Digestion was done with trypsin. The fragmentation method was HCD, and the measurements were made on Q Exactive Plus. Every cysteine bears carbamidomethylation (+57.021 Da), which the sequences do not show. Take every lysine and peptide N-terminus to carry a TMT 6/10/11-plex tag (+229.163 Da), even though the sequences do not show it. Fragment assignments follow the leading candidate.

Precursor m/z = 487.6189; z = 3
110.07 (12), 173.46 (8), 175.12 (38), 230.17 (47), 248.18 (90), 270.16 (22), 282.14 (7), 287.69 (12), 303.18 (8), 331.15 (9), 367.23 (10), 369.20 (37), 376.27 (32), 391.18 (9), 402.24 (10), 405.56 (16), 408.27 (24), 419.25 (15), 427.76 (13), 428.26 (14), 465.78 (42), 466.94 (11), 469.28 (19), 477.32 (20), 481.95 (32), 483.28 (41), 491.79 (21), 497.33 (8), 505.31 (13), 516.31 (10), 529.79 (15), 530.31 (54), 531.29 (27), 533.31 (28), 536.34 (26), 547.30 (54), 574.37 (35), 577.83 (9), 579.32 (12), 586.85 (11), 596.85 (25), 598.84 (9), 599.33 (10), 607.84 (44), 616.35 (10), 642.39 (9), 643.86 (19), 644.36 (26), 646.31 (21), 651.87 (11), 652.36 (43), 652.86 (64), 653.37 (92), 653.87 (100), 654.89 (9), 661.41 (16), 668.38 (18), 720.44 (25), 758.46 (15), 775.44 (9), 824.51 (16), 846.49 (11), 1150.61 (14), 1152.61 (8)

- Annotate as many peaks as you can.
  y1 at 175.12, y3 at 402.24, y4 at 531.29, y5 at 646.31, b3(2+) at 408.27, b4(2+) at 465.78, b5(2+) at 530.31, b6(2+) at 586.85, b7(2+) at 643.86, whole tag at 230.17, b7(2+) iso1 at 644.36

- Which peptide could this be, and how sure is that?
  - LKDDEINR	99%

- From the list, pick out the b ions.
  b3, b4, b5, b6 and b7.

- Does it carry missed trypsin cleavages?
  Cleavage did not occur after K2; the total is 1.

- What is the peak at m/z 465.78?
  m/z 465.78 = b4(2+); the first 4 residues (LKDD), charge 2+.

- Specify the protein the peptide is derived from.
  1,3-beta-glucanosyltransferase (CTHT_0015980, G0S249, Chaetomium thermophilum), residues 422 to 429.